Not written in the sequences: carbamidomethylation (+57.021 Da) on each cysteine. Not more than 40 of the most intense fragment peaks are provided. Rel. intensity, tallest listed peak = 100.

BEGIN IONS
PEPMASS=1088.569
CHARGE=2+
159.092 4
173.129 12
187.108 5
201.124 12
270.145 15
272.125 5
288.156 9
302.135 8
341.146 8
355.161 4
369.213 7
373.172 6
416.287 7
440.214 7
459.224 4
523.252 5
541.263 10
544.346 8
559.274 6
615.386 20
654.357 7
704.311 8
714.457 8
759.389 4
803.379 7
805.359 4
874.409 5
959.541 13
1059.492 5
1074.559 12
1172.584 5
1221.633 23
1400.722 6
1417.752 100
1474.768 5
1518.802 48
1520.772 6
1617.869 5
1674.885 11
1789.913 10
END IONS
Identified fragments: y13 1417.752 | y14 1518.802 | y11 1221.633 | y6 615.386 | b3-H2O 270.145 | y9 959.541 | b2 201.124 | y10 1074.559 | a2 173.129 | y16 1674.885 | b6-H2O 541.263 | y17 1789.913 | b3 288.156 | y5 544.346 | PVFDNM internal 704.311 | y7 714.457 | SVD internal 302.135 | b4-H2O 369.213 | y4 416.287 | b6 559.274 | DGVT internal 373.172 | y13-NH3 1400.722 | VDG internal 272.125 | SV internal 187.108 | y15 1617.869 | PVFD internal 459.224 | b8 759.389
Sequence: SISVDGVTPVFDNMVAQGLVK
Confidence: 90%
Mods: none
Formula: C96H158N24O31S
Calculated mass: 2175.1246 Da
Explained intensity: 84%

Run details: The study covers Spodoptera frugiperda and Trichoplusia ni. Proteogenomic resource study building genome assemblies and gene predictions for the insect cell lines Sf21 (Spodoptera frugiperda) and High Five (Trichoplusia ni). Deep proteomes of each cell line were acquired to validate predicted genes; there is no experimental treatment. The sample: strain: High Five; material: cells; extract: tryptic peptides, high pH reversed-phase prefractionated; method: MaxQuant Andromeda peak list, HCD FTMS. Digestion enzyme: trypsin. Fragments with a clear isotope pattern were recalculated as singly charged ions.